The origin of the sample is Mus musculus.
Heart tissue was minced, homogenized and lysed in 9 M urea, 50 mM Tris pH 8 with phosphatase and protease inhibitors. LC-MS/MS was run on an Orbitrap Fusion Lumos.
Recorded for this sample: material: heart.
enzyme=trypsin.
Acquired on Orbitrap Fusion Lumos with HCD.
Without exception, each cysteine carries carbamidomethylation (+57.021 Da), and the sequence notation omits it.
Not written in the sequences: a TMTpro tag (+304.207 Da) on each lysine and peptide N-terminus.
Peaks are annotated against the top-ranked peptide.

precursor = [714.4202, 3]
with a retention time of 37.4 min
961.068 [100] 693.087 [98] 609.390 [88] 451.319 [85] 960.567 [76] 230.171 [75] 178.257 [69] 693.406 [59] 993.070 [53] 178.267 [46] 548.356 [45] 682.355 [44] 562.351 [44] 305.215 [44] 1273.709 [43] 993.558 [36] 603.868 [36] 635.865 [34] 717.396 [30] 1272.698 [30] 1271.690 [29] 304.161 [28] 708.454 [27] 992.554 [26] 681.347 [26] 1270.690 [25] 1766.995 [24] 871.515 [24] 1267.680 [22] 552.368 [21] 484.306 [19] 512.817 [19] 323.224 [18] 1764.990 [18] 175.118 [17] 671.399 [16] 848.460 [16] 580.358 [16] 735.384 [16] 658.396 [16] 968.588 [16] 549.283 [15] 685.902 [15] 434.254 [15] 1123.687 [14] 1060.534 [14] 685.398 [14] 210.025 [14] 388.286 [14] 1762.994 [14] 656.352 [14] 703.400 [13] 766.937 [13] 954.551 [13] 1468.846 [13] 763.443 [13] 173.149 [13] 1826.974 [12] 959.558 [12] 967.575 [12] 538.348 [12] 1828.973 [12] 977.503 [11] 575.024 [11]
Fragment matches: y1 451.319, y2 552.368, y3 609.390, y4 708.454, y5 871.515, b3++ 484.306, b4++ 512.817, b5 1123.687, b5++ 562.351, b6++ 635.865, b7++ 717.396, b8++ 766.937, y6-CH4SO 954.551, prec-CH4SO+++ 693.087, cleaved tag 305.215
Call: TKEGVM[Oxidation]YVGTK [very strong]
Mods: oxidation on M6
Formula: C77[13C]21H164N16[15N]6O27S
Calculated monoisotopic mass: 2140.2384 Da
Explained intensity: 31%
Cleavages seen: 8 of 10
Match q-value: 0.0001
Protein match: Gamma-synuclein (Sncg, Q9Z0F7)
Organism: Mus musculus
Order not shown by the fragments: T1-E3